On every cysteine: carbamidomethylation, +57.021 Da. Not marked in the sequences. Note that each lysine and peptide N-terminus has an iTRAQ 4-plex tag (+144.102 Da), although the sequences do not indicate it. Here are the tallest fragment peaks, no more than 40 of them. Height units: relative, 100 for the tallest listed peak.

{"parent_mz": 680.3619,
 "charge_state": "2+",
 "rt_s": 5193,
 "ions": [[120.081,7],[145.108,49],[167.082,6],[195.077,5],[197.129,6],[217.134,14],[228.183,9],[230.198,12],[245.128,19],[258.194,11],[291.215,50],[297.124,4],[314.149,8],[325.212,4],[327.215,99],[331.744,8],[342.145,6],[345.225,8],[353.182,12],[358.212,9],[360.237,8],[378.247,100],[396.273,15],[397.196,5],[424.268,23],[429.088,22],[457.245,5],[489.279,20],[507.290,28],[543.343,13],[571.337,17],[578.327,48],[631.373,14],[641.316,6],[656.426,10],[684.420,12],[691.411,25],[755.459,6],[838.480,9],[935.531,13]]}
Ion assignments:
291.215  y1 +K
378.247  y2 +S
507.290  y3 +E
578.327  y4 +A
691.411  y5 +L
838.480  y6 +F
935.531  y7 +P
258.194  b1 +L
360.237  y2-H2O
489.279  y3-H2O
327.215  b2-H3PO4
424.268  b3-H3PO4
571.337  b4-H3PO4
684.420  b5-H3PO4
755.459  b6-H3PO4
230.198  a1
397.196  a2
631.373  p-H3PO4 2+
217.134  internal-PF-CO
245.128  internal-PF
358.212  internal-PFL
120.081  immonium F
145.108  intact tag
Assignment: LS[Phospho]PFLAESK (99%)
PTMs: phosphorylation on S2 | Formula: C54[13C]6H99N12[15N]2O19P | Calculated monoisotopic mass: 1358.7091 Da | Precursor error: +0.1 ppm | Explained intensity: 80% | Bond coverage: 8 of 8 | Source protein: Trinucleotide repeat-containing gene 18 protein (TNRC18, O15417) | Taxon: Homo sapiens | Measured neutral mass: 1358.709 Da | Order not fixed by the main ion series: none

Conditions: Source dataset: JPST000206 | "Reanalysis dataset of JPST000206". Taxon: Homo sapiens. The sample: strain: HCT116; material: cells; extract: IMAC phosphopeptide enrichment; itraq mix: metastatic clone (116, 117) and non-metastatic parent clone (114, 115). The protein sample was treated with trypsin for digestion. Instrument for these spectra: LTQ Orbitrap Velos.